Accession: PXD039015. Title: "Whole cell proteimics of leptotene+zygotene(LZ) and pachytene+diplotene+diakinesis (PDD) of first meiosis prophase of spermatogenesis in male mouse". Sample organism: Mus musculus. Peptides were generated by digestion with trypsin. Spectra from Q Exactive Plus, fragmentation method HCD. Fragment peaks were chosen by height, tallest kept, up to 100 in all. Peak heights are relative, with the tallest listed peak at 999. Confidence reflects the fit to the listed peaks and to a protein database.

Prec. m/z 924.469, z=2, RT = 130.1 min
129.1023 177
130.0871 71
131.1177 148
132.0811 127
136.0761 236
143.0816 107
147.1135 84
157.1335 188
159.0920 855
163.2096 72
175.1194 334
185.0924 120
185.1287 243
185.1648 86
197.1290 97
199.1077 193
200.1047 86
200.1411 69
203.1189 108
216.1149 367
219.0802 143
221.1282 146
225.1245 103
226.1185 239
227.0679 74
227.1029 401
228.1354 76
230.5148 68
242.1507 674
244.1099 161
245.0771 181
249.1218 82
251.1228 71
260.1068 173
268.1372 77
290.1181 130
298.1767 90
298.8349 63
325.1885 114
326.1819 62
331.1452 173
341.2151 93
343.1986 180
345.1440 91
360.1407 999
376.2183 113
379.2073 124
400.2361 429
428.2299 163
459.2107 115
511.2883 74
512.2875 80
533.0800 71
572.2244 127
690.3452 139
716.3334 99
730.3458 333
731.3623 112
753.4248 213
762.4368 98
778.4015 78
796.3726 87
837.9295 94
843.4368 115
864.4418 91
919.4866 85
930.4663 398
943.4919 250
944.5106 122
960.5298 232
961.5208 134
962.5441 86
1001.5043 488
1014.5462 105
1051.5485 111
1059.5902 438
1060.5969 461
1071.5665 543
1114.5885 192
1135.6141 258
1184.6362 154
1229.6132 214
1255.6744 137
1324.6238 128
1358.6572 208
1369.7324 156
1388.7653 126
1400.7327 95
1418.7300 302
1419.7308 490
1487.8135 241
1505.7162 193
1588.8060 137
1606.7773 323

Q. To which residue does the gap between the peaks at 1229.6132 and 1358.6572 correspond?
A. A difference of 129.0440 is observed; it matches glutamate (E), residue mass 129.0426.

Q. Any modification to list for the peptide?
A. No, nothing to report.

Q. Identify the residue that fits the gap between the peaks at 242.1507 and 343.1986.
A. The residue mass of threonine (T) is 101.0477, which matches the gap of 101.0479.

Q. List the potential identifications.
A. LQTFEDLASISTYGFR
Probability correct: 0.99

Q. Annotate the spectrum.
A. {"immonium Y": 136.0761, "y1": 175.1194, "b2-NH3": 225.1245, "b2": 242.1507, "b3-H2O": 325.1885, "b3": 343.1986, "y3": 379.2073, "b6-H2O": 716.3334, "y6": 730.3458, "y7": 843.4368, "y8": 930.4663, "y9": 1001.5043, "y10": 1114.5885, "y11": 1229.6132, "y12": 1358.6572, "y13": 1505.7162, "y14": 1606.7773}